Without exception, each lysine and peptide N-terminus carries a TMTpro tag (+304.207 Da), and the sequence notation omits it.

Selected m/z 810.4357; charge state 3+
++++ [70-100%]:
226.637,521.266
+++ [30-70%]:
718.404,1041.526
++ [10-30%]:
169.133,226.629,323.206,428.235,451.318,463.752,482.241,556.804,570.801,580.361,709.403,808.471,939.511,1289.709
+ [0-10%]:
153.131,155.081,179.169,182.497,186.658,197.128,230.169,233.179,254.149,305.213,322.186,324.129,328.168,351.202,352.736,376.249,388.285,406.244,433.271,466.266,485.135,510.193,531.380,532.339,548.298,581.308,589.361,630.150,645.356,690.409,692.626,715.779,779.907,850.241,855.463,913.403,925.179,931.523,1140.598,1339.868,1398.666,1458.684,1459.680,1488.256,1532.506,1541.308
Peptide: AGVGEHADVPGPVMVEEK (0.99)
Formula: C94[13C]14H175N23[15N]4O33S
Precursor error: -2.7 ppm
Intensity explained: 63%
Backbone bonds with an ion: 14 of 17
Ions assigned: 521.27 is b8++ | 718.40 is b5 | 1041.53 is b8 | 428.24 is b6++ | 709.40 is y3 | 451.32 is y1 | 808.47 is y4 | 1289.71 is y9 | 939.51 is y5 | 580.36 is y2 | 570.80 is b9++ | 482.24 is internal PGPVM | 463.75 is b7++ | 169.13 is internal VP-CO | 1140.60 is b9 | 305.21 is cleaved tag | 645.36 is y9++ | 324.13 is internal GEH | 690.41 is a5 | 155.08 is internal PG | 197.13 is internal VP | 351.20 is internal VPGP | 532.34 is b3 | 589.36 is b4 | 855.46 is b6 | 328.17 is internal PVM | 581.31 is internal PGPVMV | 376.25 is b1 | 433.27 is b2 | 254.15 is internal VPG

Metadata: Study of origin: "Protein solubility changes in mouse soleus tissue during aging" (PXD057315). Organism of origin: Mus musculus. The study examines how protein solubility changes in mouse soleus muscle during aging, profiling soluble and insoluble (insolubilome) protein fractions. Samples were multiplexed with 18-plex TMT, so each run holds a mix of conditions; the runs are basic pH reverse phase fractions of one TMT mix. Conditions of this sample: run type: fraction series; material: soleus muscle; fraction: 54. Protein digestion was performed with trypsin. Which instrument and fragmentation? Orbitrap Exploris 480 and HCD.